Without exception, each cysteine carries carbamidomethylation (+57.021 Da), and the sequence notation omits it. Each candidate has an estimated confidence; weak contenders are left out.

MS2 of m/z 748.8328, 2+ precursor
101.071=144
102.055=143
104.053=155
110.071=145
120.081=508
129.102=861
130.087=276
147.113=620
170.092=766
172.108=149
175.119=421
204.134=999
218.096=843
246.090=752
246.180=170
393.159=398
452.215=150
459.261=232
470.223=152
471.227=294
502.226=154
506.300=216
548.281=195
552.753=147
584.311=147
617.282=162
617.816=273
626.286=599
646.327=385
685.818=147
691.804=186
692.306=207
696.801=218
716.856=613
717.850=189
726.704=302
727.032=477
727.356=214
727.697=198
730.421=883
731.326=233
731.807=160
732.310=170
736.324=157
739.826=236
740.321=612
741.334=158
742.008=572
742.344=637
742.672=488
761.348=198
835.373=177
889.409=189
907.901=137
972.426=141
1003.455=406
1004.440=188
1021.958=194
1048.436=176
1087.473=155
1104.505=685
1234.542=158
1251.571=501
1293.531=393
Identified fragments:
m/z 147.11: y1 +K
m/z 204.13: y2 +G
m/z 646.33: y6
m/z 761.35: y7 +D
m/z 889.41: y8 +Q
m/z 1003.46: y9 +N
m/z 502.23: y9++
m/z 1104.51: y10 +T
m/z 552.75: y10++
m/z 1251.57: y11 +F
m/z 626.29: y11++
m/z 691.80: y12++ +M
m/z 246.09: b2 +NM
m/z 393.16: b3 +F
m/z 1293.53: b11
m/z 129.10: y1-H2O
m/z 130.09: y1-NH3
m/z 1087.47: y10-NH3
m/z 1234.54: y11-NH3
m/z 617.28: y11-H2O++
m/z 218.10: a2
m/z 739.83: p-H2O++
m/z 740.32: p-NH3++
m/z 101.07: immonium Q
m/z 104.05: immonium M
m/z 120.08: immonium F
m/z 692.31: y12++ isotope
Call: NMFTNQDRNGDGK
Confidence: very strong
Chemical formula: C59H93N21O23S; Theoretical neutral mass: 1495.6474 Da; Error: +2.4 ppm; Bonds covered: 9 of 12; Order not fixed by the main ion series: R8-D11

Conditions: Sample from Homo sapiens. Digested with trypsin. Fragmentation technique: HCD.